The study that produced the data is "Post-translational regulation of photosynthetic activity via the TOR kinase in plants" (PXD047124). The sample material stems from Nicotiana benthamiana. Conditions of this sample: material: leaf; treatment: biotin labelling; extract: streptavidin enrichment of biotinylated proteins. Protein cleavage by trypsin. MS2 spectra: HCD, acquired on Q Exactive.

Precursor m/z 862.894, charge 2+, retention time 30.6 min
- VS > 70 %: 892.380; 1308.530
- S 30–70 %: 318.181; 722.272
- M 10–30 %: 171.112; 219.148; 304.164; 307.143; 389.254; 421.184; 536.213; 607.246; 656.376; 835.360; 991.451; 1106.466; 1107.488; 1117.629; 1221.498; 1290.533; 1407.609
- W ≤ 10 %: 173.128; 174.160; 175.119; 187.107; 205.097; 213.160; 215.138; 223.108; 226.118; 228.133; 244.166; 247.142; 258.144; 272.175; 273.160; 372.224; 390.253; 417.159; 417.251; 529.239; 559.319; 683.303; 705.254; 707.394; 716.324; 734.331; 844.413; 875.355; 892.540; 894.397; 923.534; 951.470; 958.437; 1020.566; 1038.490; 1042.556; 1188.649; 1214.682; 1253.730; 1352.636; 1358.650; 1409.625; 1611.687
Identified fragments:
171.112,b2
187.107,internal VS
205.097,internal GF
219.148,internal FV-CO
247.142,internal FV
304.164,internal GFV
307.143,y2
318.181,b3
389.254,a4
417.159,internal VSDD
417.251,b4
421.184,y3
536.213,y4
607.246,y5
705.254,y6-NH3
716.324,b7-H2O
722.272,y6
734.331,b7
835.360,y7
875.355,y8-NH3
892.380,y8
991.451,y9
1106.466,y10
1221.498,y11
1290.533,y12-H2O
1308.530,y12
1407.609,y13
1611.687,y15
Plausible peptides:
1. IGFVSDDVGLDADNC[Carbamidomethyl]K: 0.99
Modified residues: carbamidomethylation on C15 | Formula: C72H113N19O28S | Calculated mass: 1723.7723 Da | Share of listed intensity explained: 71% | Bond coverage: 14 of 15 | Source protein: S-adenosylmethionine synthase (LOC104217161, A0A1U7VGZ4) | Neutral mass: 1723.773 Da | Residues the ladder does not order: C15-K16